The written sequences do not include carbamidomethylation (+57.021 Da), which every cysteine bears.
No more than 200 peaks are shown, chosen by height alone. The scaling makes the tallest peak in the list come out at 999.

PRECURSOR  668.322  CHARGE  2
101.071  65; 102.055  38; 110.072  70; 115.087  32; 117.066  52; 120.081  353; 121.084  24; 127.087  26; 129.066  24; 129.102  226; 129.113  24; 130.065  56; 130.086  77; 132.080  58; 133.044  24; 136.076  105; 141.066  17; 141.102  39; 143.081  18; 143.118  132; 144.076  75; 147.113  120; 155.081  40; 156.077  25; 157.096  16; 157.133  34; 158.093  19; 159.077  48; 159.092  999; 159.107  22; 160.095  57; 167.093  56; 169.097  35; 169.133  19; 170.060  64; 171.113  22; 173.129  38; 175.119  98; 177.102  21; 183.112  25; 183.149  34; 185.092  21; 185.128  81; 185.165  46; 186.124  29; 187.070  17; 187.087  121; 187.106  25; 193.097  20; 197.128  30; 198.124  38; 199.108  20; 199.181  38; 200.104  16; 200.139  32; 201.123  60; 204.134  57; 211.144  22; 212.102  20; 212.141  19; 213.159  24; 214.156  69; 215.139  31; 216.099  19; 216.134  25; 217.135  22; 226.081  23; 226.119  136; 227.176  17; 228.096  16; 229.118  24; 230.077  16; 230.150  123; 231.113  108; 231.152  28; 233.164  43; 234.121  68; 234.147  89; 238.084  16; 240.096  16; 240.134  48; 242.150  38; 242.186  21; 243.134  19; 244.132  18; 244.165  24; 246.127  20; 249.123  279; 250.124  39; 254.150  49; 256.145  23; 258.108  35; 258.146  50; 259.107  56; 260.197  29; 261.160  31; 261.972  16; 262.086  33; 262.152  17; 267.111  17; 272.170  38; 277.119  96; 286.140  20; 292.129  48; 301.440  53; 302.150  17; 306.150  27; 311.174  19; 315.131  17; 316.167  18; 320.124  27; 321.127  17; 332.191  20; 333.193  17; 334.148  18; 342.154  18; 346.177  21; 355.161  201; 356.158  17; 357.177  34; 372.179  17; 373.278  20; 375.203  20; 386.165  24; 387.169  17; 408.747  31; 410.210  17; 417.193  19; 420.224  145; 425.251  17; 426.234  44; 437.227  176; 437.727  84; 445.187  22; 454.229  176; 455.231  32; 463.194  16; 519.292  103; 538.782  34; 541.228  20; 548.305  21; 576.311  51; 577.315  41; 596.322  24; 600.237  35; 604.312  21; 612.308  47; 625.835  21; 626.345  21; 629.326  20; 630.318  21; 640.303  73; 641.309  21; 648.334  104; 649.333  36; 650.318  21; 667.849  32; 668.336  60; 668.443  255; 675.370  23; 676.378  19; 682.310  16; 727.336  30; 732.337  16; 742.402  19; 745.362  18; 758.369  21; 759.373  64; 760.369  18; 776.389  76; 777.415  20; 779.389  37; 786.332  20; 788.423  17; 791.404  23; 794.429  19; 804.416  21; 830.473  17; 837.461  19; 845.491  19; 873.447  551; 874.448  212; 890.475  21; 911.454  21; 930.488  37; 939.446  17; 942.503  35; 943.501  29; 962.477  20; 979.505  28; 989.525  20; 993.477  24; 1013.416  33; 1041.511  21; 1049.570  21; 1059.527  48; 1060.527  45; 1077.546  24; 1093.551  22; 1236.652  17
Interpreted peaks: y1 (147.113), y2 (234.147), y3 (420.224), y4 (519.292), y5 (648.334), y6 (776.389), y7 (873.447), y7++ (437.227), y8 (1059.527), b2 (277.119), b3 (463.194), y1-H2O (129.102), y1-NH3 (130.086), y2-H2O (216.134), y6-NH3 (759.373), y8-H2O (1041.511), b2-H2O (259.107), b3-H2O (445.187), a1 (102.055), a2 (249.123), internal-PQ-CO (198.124), internal-EV-CO (201.123), internal-PQ (226.119), internal-EV (229.118), internal-QE-H2O (240.096), internal-QE (258.108), internal-PQE (355.161), internal-QEV (357.177), internal-PQEV (454.229), immonium Q (101.071), immonium F (120.081), immonium W (159.092), immonium F 13C (121.084), immonium W 13C (160.095), a2 13C (250.124), y7++ 13C (437.727), internal-PQEV 13C (455.231), y5 13C (649.333), y7 13C (874.448), y8 13C (1060.527)
Top candidate: EFWPQEVWSK [0.99]
Molecular formula: C65H86N14O17
Bonds covered: 8 of 9
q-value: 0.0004
Observed mass: 1334.629 Da

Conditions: Species: Equus caballus. Peptides were generated by digestion with trypsin. Mass spectrometer: Q Exactive HF. Fragmentation method: HCD.